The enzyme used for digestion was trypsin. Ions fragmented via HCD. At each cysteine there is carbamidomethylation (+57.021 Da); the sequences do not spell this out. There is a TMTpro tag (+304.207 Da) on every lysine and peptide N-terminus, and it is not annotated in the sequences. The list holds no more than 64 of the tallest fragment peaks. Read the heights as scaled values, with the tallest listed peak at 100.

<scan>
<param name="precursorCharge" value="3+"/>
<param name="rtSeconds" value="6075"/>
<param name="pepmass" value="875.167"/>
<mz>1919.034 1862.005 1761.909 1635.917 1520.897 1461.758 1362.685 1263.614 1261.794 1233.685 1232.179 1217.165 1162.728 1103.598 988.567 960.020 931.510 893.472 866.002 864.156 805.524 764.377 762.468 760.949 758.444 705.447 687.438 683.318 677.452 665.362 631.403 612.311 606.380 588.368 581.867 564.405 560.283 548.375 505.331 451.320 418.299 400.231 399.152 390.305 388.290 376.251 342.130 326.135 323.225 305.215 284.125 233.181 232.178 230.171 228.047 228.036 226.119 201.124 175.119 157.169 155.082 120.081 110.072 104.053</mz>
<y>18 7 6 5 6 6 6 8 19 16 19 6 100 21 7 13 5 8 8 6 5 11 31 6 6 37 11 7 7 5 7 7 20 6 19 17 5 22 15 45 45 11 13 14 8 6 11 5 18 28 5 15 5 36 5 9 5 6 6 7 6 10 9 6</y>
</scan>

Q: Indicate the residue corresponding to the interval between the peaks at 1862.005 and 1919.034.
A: The gap amounts to 57.029; the matching residue is glycine (G) at residue mass 57.021.

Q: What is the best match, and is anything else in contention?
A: ISTVGPEDCVVPFLTRPK - high, 99%

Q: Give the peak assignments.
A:
120.081 immonium F
155.082 int GP
201.124 int TV
284.125 int GPE
305.215 intact tag
342.130 int PED
390.305 a1
399.152 int GPED
418.299 b1
451.320 y1
505.331 b2
548.375 y2
581.867 y7^2
588.368 b3-18
606.380 b3
631.403 y8^2
677.452 a4
687.438 b4-18
705.447 b4
760.949 y10^2
762.468 b5
805.524 y4
931.510 y13^2
960.020 y14^2
988.567 b7
1103.598 b8
1162.728 y7
1261.794 y8
1263.614 b9
1362.685 b10
1461.758 b11
1520.897 y10
1635.917 y11
1862.005 y13
1919.034 y14

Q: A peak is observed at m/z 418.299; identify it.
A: The ion at m/z 418.299 is b1, corresponding to the first residue (I), charge 1+.

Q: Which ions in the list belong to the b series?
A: b1, b2, b3, b4, b5, b7, b8, b9, b10 and b11.